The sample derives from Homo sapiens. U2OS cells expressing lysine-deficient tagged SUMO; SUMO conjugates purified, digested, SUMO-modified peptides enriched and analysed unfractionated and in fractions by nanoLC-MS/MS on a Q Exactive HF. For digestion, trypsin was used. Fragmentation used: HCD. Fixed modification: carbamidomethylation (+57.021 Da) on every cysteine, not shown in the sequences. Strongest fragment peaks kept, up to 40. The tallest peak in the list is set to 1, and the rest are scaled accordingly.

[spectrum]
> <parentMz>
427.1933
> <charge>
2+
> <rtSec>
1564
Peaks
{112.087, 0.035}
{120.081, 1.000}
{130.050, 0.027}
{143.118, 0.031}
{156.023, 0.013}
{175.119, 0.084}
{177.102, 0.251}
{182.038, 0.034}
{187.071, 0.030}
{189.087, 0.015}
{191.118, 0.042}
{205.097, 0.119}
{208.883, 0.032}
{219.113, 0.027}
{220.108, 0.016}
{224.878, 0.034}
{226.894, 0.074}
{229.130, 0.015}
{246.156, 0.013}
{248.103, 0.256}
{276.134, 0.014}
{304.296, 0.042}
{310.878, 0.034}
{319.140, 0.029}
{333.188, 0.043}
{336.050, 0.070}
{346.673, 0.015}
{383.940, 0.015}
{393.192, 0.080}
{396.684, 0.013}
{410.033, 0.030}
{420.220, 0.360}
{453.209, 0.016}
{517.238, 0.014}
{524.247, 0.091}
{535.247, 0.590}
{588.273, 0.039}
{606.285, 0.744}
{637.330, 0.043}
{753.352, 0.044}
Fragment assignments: 175.12 y1, 246.16 y2, 333.19 y3, 420.22 y4, 535.25 y5, 606.29 y6, 753.35 y7, 248.10 b2, 319.14 b3, 229.13 y2-17, 517.24 y5-18, 588.27 y6-18, 220.11 a2, 187.07 internal AD, 191.12 internal FA-28, 219.11 internal FA, 112.09 immonium R-17, 120.08 immonium F
Proposed sequence: [Carbamyl]-GFADSSAR (very strong, 99%)
Modifications: carbamylation on the N-terminus
Chemical formula: C34H52N12O14
Explained intensity: 76%
Backbone bonds with an ion: 7 of 7
Taxon: Homo sapiens